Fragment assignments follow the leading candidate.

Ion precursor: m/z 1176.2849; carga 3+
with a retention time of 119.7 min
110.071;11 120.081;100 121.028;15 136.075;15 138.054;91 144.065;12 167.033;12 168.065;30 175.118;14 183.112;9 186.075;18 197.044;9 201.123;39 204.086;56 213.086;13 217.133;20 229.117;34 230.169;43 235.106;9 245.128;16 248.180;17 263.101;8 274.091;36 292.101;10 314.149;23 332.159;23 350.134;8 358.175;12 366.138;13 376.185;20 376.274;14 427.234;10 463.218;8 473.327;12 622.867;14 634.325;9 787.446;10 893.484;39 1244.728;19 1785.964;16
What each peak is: y1 +R 175.12 | y9 1244.73 | y9 2+ 622.87 | y12 2+ +ISE 787.45 | y14 +PD 1785.96 | y14 2+ 893.48 | b2 +EV 229.12 | b3 +F 376.19 | b3-H2O 358.18 | a2 201.12 | int(PFS-H2O) 314.15 | int(PFS) 332.16 | int(DSF) 350.13 | int(DSFL) 463.22 | imm F 120.08 | intact tag 230.17
Sequence: EVFAPFSIFQDSFLIPDISEPGTWK[+229.1629]ISAR
Match confidence: about even

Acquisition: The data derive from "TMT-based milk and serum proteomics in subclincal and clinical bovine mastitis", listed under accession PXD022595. Material from Bos taurus was analysed. Naturally occurring bovine mastitis was studied by quantifying milk and serum proteome changes in healthy cows, cows with subclinical mastitis and cows with clinical mastitis. Samples from individual cows were TMT sixplex labelled together with a pooled internal standard and analysed by shotgun LC-MS/MS; these runs are the serum sets. Sample details: material: serum. The proteins were cleaved with trypsin. Which instrument? Q Exactive.